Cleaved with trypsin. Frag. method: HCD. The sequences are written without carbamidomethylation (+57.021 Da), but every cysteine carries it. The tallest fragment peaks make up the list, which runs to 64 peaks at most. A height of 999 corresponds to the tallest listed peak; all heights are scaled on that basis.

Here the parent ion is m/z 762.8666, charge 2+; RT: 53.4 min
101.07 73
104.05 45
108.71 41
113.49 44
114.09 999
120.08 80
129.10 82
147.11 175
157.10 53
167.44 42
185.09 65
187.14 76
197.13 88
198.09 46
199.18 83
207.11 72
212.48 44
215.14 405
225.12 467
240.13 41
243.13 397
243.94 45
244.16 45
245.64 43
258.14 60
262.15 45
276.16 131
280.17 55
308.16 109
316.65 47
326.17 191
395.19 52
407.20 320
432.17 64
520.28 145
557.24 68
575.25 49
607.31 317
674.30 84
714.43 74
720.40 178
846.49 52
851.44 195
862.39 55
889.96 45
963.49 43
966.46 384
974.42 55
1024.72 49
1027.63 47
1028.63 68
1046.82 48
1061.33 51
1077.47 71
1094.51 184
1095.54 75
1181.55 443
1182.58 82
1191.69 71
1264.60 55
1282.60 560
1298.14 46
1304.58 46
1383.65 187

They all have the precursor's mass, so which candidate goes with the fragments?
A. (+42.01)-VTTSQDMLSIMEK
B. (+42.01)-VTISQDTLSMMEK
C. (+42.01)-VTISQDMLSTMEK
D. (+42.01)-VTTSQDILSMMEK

A

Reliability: 99%
Annotated peaks: 101.07 is imm Q | 104.05 is imm M | 114.09 is a1 | 129.10 is y1-H2O | 147.11 is y1 | 215.14 is a2 | 225.12 is b2-H2O | 243.13 is b2 | 258.14 is y2-H2O | 276.16 is y2 | 326.17 is b3-H2O | 407.20 is y3 | 432.17 is int TSQD | 520.28 is y4 | 607.31 is y5 | 674.30 is b6 | 720.40 is y6 | 851.44 is y7 | 966.46 is y8 | 1094.51 is y9 | 1181.55 is y10 | 1264.60 is y11-H2O | 1282.60 is y11 | 1383.65 is y12